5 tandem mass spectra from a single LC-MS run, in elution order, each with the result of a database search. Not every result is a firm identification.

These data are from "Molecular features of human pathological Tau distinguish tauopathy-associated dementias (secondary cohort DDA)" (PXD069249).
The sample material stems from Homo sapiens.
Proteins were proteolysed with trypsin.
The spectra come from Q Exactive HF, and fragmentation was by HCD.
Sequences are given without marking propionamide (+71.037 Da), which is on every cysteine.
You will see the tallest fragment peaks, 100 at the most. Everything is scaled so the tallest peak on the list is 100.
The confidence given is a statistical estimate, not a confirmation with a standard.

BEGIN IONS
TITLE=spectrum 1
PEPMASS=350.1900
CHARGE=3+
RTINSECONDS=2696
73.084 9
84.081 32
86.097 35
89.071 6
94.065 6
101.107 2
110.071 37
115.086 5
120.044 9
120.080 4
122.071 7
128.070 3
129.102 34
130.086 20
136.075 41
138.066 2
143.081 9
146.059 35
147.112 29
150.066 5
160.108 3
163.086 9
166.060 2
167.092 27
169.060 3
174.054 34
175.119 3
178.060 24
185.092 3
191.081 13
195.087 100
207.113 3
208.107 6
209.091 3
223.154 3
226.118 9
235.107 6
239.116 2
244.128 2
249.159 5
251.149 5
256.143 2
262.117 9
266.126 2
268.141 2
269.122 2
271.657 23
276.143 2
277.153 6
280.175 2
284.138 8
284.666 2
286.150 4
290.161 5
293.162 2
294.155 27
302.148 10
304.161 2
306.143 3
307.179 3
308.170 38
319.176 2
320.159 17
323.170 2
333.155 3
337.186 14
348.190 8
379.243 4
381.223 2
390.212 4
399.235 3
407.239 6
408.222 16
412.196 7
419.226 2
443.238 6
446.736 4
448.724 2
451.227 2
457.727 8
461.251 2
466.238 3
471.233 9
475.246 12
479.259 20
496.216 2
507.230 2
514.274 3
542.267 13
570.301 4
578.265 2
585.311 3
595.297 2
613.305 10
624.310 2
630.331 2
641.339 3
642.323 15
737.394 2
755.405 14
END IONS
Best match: VGHLYAAW[+3.9949]K
Reliability: 90%
Calculated monoisotopic mass: 1047.5502 Da
Bond coverage: 8 of 8
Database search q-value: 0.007
Peaks accounted for: Imm-K-NH3 at 84.081, Imm-L/I at 86.097, Imm-K at 101.107, Imm-H at 110.071, a2 at 129.102, y1-NH3 at 130.086, Imm-Y at 136.075, y1 at 147.112, b3-H2O at 276.143, b3 at 294.155, internal YAA at 306.143, internal GHL at 308.170, y2-H2O at 319.176, y2-NH3 at 320.159, internal AAW[+3.9949] at 333.155, y2 at 337.186, internal LYA at 348.190, a4 at 379.243, y3-H2O at 390.212, b4 at 407.239, y3 at 408.222, internal LYAA at 419.226, y7 2+ at 446.736, y4-H2O at 461.251, internal GHLY at 471.233, y8 2+ at 475.246, y4 at 479.259, internal YAAW[+3.9949] at 496.216, b5 at 570.301, b6 at 641.339, y5 at 642.323, y6 at 755.405

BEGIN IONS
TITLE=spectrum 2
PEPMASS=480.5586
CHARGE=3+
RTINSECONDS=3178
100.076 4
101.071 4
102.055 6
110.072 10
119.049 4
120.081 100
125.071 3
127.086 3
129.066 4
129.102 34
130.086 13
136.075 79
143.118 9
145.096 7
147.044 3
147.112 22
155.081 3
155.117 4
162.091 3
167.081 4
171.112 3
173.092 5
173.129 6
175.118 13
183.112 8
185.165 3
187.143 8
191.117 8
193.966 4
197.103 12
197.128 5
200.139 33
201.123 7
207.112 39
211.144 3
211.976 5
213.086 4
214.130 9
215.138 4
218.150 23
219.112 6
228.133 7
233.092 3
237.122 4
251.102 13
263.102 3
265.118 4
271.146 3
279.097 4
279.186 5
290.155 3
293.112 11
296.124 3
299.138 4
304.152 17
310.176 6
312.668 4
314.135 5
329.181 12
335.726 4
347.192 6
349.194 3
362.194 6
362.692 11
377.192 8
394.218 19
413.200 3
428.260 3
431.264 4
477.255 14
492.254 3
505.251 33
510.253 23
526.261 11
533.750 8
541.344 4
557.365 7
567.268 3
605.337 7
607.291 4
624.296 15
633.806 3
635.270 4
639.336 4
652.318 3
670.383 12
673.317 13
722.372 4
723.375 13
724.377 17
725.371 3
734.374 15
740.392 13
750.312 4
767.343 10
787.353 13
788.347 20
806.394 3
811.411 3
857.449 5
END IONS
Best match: GRYQFN[+0.9840]YYEAK
Reliability: 99%
Calculated monoisotopic mass: 1438.6517 Da
Bond coverage: 9 of 10
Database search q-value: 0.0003
Peaks accounted for: Imm-Q at 101.071, Imm-E at 102.055, Imm-F at 120.081, y1-H2O at 129.102, y1-NH3 at 130.086, Imm-Y at 136.075, y1 at 147.112, b2-NH3 at 197.103, y2-H2O at 200.139, y2-NH3 at 201.123, b2 at 214.130, y2 at 218.150, internal N[+0.9840]Y-CO at 251.102, internal FN[+0.9840] at 263.102, internal YE-CO at 265.118, internal N[+0.9840]Y at 279.097, internal YE at 293.112, y3-H2O at 329.181, y3 at 347.192, a3 at 349.194, b3 at 377.192, a4 at 477.255, b4 at 505.251, y4 at 510.253, b5 at 652.318, y5 at 673.317, b6-NH3 at 750.312, b6 at 767.343, y6 at 788.347

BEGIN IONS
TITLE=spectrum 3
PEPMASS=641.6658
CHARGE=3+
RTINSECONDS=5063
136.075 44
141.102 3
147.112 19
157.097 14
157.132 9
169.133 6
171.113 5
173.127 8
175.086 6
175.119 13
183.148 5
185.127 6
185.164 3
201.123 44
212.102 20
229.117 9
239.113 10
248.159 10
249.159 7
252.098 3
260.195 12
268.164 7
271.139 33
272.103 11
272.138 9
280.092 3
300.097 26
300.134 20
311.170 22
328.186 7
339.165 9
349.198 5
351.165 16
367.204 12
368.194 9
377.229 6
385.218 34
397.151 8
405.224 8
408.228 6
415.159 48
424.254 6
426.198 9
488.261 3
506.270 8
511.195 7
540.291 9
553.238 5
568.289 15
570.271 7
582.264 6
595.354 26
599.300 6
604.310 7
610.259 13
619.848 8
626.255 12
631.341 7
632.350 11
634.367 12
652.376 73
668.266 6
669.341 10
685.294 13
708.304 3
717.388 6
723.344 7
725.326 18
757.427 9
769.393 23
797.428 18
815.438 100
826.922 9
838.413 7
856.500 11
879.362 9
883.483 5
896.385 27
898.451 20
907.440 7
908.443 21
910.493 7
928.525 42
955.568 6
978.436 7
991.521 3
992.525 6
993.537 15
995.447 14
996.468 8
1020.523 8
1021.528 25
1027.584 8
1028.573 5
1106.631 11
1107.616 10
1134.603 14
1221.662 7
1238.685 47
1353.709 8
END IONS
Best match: VGNPW[+15.9949]DPNVLYGPLHTK
Reliability: 65%
Alternatives: VGNP[+15.9949]WDPNVLYGPLHTK, 10%
The fragments leave the site open.
Peaks accounted for, assuming the first: Imm-Y at 136.075, y1 at 147.112, b2 at 157.097, internal NP at 212.102, internal HT at 239.113, y2 at 248.159, internal GPL at 268.164, b3 at 271.139, internal PW[+15.9949]-CO at 272.138, internal PW[+15.9949] at 300.134, internal PNV at 311.170, b4-NH3 at 351.165, y3-H2O at 367.204, b4 at 368.194, y3 at 385.218, internal GPLH at 405.224, internal PW[+15.9949]D at 415.159, internal PNVL at 424.254, internal DPNV at 426.198, b5-NH3 at 553.238, b5 at 570.271, y5 at 595.354, y11 2+ at 619.848, internal PW[+15.9949]DPN at 626.255, y6-H2O at 634.367, y6 at 652.376, b6-NH3 at 668.266, b6 at 685.294, internal PW[+15.9949]DPNV at 725.326, y13-H2O 2+ at 769.393, y7-H2O at 797.428, y7 at 815.438, y14 2+ at 826.922, b15 2+ at 838.413, b8-NH3 at 879.362, b8 at 896.385, y8 at 928.525, b9-NH3 at 978.436, b9 at 995.447, y9 at 1027.584, y11-NH3 at 1221.662, y11 at 1238.685, y12 at 1353.709

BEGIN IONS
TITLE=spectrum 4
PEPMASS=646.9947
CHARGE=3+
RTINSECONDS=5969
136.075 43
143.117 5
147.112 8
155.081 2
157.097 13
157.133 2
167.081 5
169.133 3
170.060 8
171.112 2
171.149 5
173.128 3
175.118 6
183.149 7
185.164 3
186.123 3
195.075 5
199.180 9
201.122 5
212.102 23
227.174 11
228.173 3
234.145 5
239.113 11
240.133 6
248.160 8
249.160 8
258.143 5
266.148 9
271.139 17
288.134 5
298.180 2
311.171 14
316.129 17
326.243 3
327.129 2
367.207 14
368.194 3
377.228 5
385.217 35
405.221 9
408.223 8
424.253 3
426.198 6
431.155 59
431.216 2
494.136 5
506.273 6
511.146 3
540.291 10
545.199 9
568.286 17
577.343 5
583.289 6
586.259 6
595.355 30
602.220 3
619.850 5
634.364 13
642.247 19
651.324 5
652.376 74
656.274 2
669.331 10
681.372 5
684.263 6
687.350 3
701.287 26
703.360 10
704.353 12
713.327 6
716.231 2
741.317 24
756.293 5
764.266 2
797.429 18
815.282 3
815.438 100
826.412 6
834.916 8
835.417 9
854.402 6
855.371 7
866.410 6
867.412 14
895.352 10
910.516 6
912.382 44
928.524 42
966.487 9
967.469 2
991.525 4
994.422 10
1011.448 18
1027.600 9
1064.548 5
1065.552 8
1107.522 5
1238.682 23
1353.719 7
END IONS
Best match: VGNPW[+31.9898]DPNVLYGPLHTK
Reliability: 90%
Calculated monoisotopic mass: 1937.9636 Da
Bond coverage: 13 of 16
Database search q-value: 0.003
Peaks accounted for: Imm-Y at 136.075, y1 at 147.112, internal GP at 155.081, b2 at 157.097, internal NP at 212.102, internal HT at 239.113, y2 at 248.160, b3 at 271.139, internal PW[+31.9898]-CO at 288.134, y5 2+ at 298.180, internal PNV at 311.171, internal PW[+31.9898] at 316.129, internal DPN at 327.129, y3-H2O at 367.207, b4 at 368.194, y3 at 385.217, internal GPLH at 405.221, y7 2+ at 408.223, internal PNVL at 424.253, internal DPNV at 426.198, internal PW[+31.9898]D at 431.155, internal NPW[+31.9898]D at 545.199, y5-H2O at 577.343, b5 at 586.259, y5 at 595.355, y11 2+ at 619.850, y6-H2O at 634.364, internal PW[+31.9898]DPN at 642.247, y6 at 652.376, b6-NH3 at 684.263, b6 at 701.287, internal PW[+31.9898]DPNV at 741.317, y7-H2O at 797.429, y7 at 815.438, y14-NH3 2+ at 826.412, y14 2+ at 834.916, y14 2+ isotope at 835.417, b8-NH3 at 895.352, y8-H2O at 910.516, b8 at 912.382, y8 at 928.524, b9-NH3 at 994.422, b9 at 1011.448, y9 at 1027.600, b10-NH3 at 1107.522, y11 at 1238.682, y12 at 1353.719

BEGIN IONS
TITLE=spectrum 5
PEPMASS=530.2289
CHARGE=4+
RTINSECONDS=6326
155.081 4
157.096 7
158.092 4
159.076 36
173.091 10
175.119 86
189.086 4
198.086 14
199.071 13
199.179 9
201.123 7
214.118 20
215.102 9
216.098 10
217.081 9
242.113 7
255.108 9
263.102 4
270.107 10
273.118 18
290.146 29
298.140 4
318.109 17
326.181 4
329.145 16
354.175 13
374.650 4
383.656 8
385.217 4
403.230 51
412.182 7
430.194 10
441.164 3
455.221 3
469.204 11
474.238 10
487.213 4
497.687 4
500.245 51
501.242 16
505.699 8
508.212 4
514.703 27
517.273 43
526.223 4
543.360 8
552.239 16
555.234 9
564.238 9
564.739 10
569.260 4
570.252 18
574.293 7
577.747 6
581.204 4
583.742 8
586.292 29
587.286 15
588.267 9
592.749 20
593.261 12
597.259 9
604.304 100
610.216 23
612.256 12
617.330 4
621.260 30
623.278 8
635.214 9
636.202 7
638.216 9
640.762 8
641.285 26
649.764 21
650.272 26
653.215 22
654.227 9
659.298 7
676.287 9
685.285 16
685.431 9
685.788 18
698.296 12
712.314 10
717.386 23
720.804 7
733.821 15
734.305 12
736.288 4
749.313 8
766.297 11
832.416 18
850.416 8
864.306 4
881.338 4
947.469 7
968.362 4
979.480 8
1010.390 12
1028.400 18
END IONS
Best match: not identified